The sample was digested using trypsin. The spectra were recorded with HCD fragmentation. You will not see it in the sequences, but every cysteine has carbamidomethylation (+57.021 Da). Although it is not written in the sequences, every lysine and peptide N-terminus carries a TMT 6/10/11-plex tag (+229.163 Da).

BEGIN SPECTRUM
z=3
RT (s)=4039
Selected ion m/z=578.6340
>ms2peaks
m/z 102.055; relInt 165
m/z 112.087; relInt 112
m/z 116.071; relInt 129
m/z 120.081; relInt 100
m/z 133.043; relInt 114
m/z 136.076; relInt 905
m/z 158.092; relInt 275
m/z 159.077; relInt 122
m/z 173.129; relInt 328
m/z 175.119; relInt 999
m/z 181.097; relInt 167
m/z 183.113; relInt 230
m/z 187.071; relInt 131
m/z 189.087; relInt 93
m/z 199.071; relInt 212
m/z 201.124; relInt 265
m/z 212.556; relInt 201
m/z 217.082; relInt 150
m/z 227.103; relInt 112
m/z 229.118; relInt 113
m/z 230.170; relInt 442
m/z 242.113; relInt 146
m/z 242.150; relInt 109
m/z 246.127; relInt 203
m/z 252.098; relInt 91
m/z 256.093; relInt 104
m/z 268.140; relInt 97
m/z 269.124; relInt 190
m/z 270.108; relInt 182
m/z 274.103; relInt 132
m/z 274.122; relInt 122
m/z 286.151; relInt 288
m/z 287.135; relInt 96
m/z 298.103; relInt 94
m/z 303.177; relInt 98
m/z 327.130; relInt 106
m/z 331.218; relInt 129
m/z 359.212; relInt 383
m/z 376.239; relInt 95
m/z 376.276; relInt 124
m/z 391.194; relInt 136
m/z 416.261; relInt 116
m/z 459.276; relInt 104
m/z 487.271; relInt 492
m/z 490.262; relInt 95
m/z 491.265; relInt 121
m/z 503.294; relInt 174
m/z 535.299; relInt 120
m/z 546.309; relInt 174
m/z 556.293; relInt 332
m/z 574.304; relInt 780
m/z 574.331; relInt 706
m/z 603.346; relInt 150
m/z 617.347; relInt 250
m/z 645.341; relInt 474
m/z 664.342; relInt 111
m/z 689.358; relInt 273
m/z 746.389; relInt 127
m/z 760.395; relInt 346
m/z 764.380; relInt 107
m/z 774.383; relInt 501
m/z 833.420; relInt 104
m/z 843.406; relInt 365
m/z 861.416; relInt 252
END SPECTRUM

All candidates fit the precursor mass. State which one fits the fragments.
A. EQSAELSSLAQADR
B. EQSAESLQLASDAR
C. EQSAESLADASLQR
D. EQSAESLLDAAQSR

C, peptide EQSAESLADASLQR.

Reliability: 0.99
Fragment annotation: 102.055: imm E, 112.087: imm R-NH3, 158.092: y1-NH3+, 159.077: int SA, 173.129: int SL-CO, 175.119: y1+, 183.113: int SL-H2O, 187.071: int AD, 189.087: int ES-CO, 199.071: int ES-H2O, 201.124: int SL, 217.082: int ES, 230.170: intact tag, 242.150: int LQ, 256.093: int DAS-H2O, 269.124: int QSA-H2O, 274.103: int DAS, 286.151: y2-NH3+, 287.135: int QSA, 303.177: y2+, 331.218: a1+, 359.212: b1+, 416.261: y3+, 459.276: a2+, 487.271: b2+, 503.294: y4+, 546.309: a3+, 556.293: b3-H2O+, 574.304: b3+, 574.331: y5+, 617.347: a4+, 645.341: b4+, 689.358: y6+, 746.389: a5+, 760.395: y7+, 774.383: b5+, 833.420: a6+, 843.406: b6-H2O+, 861.416: b6+